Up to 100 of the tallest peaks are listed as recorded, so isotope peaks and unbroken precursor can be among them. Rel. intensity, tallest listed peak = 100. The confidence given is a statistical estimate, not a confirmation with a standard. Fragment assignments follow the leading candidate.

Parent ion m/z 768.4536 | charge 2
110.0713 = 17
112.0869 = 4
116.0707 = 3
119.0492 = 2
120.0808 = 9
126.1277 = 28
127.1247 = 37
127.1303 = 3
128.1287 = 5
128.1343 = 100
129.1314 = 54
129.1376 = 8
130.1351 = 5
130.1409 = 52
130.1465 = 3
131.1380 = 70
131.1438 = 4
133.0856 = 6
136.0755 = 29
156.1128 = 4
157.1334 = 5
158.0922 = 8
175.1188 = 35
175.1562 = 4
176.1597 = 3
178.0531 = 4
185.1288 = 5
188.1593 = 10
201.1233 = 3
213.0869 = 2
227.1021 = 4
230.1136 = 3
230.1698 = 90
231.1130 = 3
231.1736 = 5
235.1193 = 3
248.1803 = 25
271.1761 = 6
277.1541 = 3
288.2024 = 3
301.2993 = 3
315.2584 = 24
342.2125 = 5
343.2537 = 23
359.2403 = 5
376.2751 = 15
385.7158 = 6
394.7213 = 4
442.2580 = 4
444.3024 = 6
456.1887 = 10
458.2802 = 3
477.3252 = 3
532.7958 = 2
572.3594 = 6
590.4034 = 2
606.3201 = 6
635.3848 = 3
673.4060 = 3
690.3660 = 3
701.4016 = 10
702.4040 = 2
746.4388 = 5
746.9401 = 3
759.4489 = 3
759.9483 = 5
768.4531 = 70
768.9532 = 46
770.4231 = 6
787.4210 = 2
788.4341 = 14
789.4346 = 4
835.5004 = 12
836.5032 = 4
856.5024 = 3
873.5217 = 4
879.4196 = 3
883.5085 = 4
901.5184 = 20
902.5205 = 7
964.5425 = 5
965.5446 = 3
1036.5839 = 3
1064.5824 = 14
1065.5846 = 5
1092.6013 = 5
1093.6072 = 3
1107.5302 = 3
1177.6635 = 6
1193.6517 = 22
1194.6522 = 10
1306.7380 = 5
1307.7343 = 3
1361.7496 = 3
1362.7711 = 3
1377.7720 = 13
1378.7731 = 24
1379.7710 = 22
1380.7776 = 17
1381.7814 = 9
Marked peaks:
175.1188 → y1+
288.2024 → y2+
359.2403 → y3+
635.3848 → y5+
835.5004 → y7+
964.5425 → y8+
1092.6013 → y9+
1193.6517 → y10+
343.2537 → b1+
444.3024 → b2+
572.3594 → b3+
701.4016 → b4+
788.4341 → b5+
901.5184 → b6+
1064.5824 → b7+
1177.6635 → b8+
158.0922 → y1-NH3+
271.1761 → y2-NH3+
342.2125 → y3-NH3+
770.4231 → b5-H2O+
883.5085 → b6-H2O+
315.2584 → a1+
673.4060 → a4+
873.5217 → a6+
1036.5839 → a7+
759.4489 → parent-H2O++
768.4531 → parent++
157.1334 → internal LA-CO
185.1288 → internal LA
201.1233 → internal SL
230.1136 → internal TQ
277.1541 → internal LY
112.0869 → immonium R-NH3
136.0755 → immonium Y
230.1698 → whole tag
126.1277 → tag reporter
127.1247 → tag reporter
127.1303 → tag reporter
128.1287 → tag reporter
128.1343 → tag reporter
129.1314 → tag reporter
129.1376 → tag reporter
130.1351 → tag reporter
130.1409 → tag reporter
130.1465 → tag reporter
131.1380 → tag reporter
131.1438 → tag reporter
231.1736 → whole tag iso1
702.4040 → b4+ iso1
759.9483 → parent-H2O++ iso1
768.9532 → parent++ iso1
789.4346 → b5+ iso1
836.5032 → y7+ iso1
902.5205 → b6+ iso1
965.5446 → y8+ iso1
1065.5846 → b7+ iso1
1093.6072 → y9+ iso1
1194.6522 → y10+ iso1
Putative peptide: (+229.16)-ITQESLYLALR
How sure: 99%
Modified residues: a TMT 6/10/11-plex tag on the N-terminus
Molecular formula: C67[13C]4H119N16[15N]O20
Bond coverage: 10 of 10
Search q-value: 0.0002
Neutral mass: 1534.893 Da

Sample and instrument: Proteins were subjected to digestion with trypsin.